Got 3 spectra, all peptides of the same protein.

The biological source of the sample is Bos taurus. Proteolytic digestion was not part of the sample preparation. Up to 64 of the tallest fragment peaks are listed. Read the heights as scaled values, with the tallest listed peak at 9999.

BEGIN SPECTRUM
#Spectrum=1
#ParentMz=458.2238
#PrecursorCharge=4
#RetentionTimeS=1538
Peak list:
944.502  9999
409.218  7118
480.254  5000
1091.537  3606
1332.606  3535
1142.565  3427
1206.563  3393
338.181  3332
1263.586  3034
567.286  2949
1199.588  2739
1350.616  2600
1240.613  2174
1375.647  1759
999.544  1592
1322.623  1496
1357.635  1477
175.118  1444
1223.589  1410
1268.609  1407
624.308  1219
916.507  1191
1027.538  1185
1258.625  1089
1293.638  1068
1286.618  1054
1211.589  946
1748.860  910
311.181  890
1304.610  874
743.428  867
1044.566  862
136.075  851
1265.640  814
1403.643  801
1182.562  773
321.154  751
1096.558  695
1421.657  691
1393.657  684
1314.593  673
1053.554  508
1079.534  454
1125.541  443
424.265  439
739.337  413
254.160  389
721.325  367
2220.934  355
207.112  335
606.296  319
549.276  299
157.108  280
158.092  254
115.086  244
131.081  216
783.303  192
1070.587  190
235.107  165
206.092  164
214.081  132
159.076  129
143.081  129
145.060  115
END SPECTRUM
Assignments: 175.118 (y1 +R), 338.181 (y2 +Y), 409.218 (y3 +A), 480.254 (y4 +A), 567.286 (y5 +S), 624.308 (y6 +G), 739.337 (y7 +D), 254.160 (b2 +RP), 311.181 (b3 +G), 424.265 (b4 +I), 743.428 (b6 +YR), 944.502 (b8 +SN), 1091.537 (b9 +M(ox)), 1206.563 (b10 +D), 1263.586 (b11 +G), 1350.616 (b12 +S), 1421.657 (b13 +A), 157.108 (y1-H2O), 158.092 (y1-NH3), 321.154 (y2-NH3), 549.276 (y5-H2O), 606.296 (y6-H2O), 721.325 (y7-H2O), 1027.538 (b9-CH4SO), 1142.565 (b10-CH4SO), 1199.588 (b11-CH4SO), 1286.618 (b12-CH4SO), 1332.606 (b12-H2O), 1403.643 (b13-H2O), 916.507 (a8), 1322.623 (a12), 1393.657 (a13), 115.086 (int(AA-CO)), 131.081 (int(SA-CO)), 143.081 (int(AA)), 145.060 (int(GS)), 159.076 (int(SA)), 207.112 (int(AY-CO)), 235.107 (int(AY)), 136.075 (imm(Y))
Peptide call: RPGIYRSNM(ox)DGSAAYR [0.99]

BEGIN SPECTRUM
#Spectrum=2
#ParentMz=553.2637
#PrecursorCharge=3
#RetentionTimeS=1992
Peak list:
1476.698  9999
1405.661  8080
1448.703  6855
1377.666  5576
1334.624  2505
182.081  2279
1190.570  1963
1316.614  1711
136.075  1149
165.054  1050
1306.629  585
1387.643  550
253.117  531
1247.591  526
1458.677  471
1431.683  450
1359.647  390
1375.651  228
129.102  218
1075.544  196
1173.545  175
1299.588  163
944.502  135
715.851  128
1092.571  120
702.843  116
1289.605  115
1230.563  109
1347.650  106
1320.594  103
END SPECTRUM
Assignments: 182.081 (y1 +Y), 253.117 (y2 +A), 944.502 (b8), 1075.544 (b9 +M), 1190.570 (b10 +D), 1247.591 (b11 +G), 1334.624 (b12 +S), 1405.661 (b13 +A), 1476.698 (b14 +A), 1173.545 (b10-NH3), 1230.563 (b11-NH3), 1316.614 (b12-H2O), 1387.643 (b13-H2O), 1458.677 (b14-H2O), 1306.629 (a12), 1377.666 (a13), 1448.703 (a14), 136.075 (imm(Y))
Peptide call: RPGIYRSNMDGSAAY [0.99]

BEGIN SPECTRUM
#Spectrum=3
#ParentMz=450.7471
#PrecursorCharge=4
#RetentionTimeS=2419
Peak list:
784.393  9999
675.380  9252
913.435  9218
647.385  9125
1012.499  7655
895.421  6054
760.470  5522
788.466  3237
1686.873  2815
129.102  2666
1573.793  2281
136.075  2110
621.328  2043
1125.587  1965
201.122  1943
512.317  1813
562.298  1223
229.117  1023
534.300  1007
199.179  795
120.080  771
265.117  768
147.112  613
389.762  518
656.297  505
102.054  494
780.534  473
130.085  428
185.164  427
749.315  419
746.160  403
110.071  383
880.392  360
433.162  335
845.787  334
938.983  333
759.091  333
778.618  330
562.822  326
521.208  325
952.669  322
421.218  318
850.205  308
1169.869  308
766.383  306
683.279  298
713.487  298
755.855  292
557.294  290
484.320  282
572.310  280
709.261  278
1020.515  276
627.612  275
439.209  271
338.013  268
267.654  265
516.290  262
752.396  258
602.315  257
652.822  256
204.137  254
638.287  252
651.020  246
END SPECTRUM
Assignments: 147.112 (y1 +K), 534.300 (y5), 267.654 (y5++), 621.328 (y6 +S), 784.393 (y7 +Y), 913.435 (y8 +E), 1012.499 (y9 +V), 1125.587 (y10 +I), 1573.793 (y13 +REY), 1686.873 (y14 +I), 512.317 (b4), 675.380 (b5 +Y), 788.466 (b6 +I), 129.102 (y1-H2O), 130.085 (y1-NH3), 516.290 (y5-H2O), 766.383 (y7-H2O), 895.421 (y8-H2O), 199.179 (a2), 484.320 (a4), 647.385 (a5), 760.470 (a6), 201.122 (int(VE-CO)), 229.117 (int(VE)), 562.298 (int(IREY)), 102.054 (imm(E)), 136.075 (imm(Y))
Peptide call: LIREYIVEYSRSGSK [0.99]

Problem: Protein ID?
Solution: Sortilin-related receptor (SORL1, A0AAA9TD06).